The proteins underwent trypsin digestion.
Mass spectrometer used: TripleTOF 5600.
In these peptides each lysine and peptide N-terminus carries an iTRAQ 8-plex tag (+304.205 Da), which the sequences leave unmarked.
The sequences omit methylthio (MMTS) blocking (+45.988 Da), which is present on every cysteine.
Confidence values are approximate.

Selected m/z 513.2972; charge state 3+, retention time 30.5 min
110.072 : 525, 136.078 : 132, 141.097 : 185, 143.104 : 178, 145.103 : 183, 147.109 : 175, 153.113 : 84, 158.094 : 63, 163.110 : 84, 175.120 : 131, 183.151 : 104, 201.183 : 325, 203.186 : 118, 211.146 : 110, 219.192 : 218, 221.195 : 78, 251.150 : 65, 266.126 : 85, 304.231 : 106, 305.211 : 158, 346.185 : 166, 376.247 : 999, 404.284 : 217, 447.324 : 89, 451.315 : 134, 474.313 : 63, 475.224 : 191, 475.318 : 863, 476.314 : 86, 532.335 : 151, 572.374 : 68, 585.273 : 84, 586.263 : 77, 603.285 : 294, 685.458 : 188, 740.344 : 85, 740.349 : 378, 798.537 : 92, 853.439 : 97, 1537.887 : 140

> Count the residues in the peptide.
11 amino acid residues.

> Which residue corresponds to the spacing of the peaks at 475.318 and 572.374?
The peaks are 97.056 apart, matching proline (P) with residue mass 97.053.

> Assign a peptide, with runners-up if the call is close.
- AVPLIHQEGNR: very strong

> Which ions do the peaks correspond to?
b1 376.247, b2 475.318, H immonium 110.072, y5 603.285, y4 475.224, b4 685.458, y3 346.185, tag ion 305.211, b7²⁺ 532.335, prec 1537.887, y1 175.120, int PL 211.146, int PL-CO 183.151, y7 853.439, b5 798.537, a2 447.324, int HQ 266.126, y6 740.344, y5-H2O 585.273, y5-NH3 586.263, b3 572.374, int IH 251.150, y1-NH3 158.094

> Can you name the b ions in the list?
b1, b2, b3, b4, b5 and b7.